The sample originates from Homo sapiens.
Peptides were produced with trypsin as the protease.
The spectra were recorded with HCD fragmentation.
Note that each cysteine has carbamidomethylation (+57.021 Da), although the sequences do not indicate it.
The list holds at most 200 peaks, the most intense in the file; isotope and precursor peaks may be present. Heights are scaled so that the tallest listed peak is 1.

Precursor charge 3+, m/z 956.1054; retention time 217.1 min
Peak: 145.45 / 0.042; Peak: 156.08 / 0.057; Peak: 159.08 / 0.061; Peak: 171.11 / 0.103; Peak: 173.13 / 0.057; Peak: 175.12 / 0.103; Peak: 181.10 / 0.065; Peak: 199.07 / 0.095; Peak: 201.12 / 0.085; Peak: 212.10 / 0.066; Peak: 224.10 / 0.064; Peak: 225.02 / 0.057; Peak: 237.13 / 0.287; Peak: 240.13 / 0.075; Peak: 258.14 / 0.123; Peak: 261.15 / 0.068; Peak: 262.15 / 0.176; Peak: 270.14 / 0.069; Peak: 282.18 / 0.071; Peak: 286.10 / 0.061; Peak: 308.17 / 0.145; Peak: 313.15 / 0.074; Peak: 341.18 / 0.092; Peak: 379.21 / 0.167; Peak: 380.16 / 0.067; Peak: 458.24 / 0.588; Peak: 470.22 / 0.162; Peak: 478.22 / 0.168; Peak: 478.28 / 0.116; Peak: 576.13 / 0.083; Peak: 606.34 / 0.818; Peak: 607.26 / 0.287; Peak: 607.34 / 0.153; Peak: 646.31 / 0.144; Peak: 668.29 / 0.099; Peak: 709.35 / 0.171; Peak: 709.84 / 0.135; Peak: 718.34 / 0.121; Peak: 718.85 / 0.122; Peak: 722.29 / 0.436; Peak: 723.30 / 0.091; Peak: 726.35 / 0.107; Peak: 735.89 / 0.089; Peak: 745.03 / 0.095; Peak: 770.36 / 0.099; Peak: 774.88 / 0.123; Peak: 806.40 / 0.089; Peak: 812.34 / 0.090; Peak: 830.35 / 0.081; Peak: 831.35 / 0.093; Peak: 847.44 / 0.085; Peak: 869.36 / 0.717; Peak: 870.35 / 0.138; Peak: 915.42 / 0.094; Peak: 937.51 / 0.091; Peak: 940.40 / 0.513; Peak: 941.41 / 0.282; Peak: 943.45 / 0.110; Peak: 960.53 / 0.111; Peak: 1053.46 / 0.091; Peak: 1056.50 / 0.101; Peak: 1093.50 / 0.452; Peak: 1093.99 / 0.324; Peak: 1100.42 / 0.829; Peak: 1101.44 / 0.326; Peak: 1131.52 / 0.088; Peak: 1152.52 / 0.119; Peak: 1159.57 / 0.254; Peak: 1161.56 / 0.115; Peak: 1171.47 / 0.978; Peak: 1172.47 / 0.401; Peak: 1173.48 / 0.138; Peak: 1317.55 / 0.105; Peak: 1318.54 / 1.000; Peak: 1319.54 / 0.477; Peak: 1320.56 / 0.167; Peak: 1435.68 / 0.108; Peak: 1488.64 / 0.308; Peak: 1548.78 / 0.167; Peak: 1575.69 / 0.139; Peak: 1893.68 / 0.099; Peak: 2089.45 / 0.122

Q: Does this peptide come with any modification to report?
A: Yes. Mods: deamidation on Q23.

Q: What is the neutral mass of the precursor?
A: Evaluating 3 × (m/z − 1.00728) gives 2865.294 Da.

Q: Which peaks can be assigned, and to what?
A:
internal AV 171.11
internal SL-28 173.13
y1 175.12
internal SL 201.12
b2 237.13
internal GSL-18 240.13
internal GSL 258.14
y2 262.15
b3 308.17
b4 379.21
internal PGSLD 470.22
y4 478.22
b5 478.28
b6 606.34
y5 607.26
b6 iso1 607.34
b13^2 646.31
b15-18^2 709.35
b15^2 718.34
b15^2 iso1 718.85
y6 722.29
y6 iso1 723.30
b16^2 774.88
b9 847.44
y7 869.36
y7 iso1 870.35
y8 940.40
b10 960.53
y9 1100.42
y10 1171.47
y10 iso1 1172.47
y11 1318.54
y11 iso1 1319.54
y11 iso2 1320.56
b15 1435.68
y13 1488.64
b16 1548.78
y14 1575.69

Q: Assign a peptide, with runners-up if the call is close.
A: VHAAVQPGSLDSESGIFACAFDQ(deam)SESR (confident)

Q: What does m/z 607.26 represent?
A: Peak m/z 607.26 -> y5: the last 5 residues (QSESR), charge 1+.